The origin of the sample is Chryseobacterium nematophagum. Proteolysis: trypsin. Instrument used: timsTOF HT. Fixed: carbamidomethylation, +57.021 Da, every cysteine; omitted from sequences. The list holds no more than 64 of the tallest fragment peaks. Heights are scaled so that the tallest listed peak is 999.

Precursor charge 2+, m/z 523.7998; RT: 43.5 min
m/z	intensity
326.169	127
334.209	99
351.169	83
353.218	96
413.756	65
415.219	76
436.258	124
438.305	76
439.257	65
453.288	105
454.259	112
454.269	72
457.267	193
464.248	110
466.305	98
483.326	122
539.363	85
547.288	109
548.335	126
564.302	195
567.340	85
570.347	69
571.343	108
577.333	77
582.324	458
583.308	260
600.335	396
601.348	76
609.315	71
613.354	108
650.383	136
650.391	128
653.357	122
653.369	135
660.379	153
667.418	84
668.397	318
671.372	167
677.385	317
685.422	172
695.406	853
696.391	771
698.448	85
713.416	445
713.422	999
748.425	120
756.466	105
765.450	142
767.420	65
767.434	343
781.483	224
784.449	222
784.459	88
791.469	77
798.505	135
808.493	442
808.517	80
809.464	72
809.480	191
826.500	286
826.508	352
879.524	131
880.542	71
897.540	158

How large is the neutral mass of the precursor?
1045.585 Da. Working: subtract the proton mass 1.00728 from the m/z, then multiply by 2.

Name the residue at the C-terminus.
M, methionine.

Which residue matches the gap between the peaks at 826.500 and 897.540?
The spacing of 71.040 matches alanine (A), whose residue mass is 71.037.

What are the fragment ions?
600.335: b5+
713.422: b6+ +I
826.500: b7+ +L
413.756: b7++
897.540: b8+ +A
353.218: b3-NH3+
453.288: b4-H2O+
454.269: b4-NH3+
582.324: b5-H2O+
583.308: b5-NH3+
695.406: b6-H2O+
696.391: b6-NH3+
808.493: b7-H2O+
809.480: b7-NH3+
879.524: b8-H2O+
685.422: a6+
798.505: a7+
457.267: LTEI internal

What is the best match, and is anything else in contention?
QKLTEILAM (prob. 0.95)

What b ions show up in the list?
b5, b6, b7 and b8.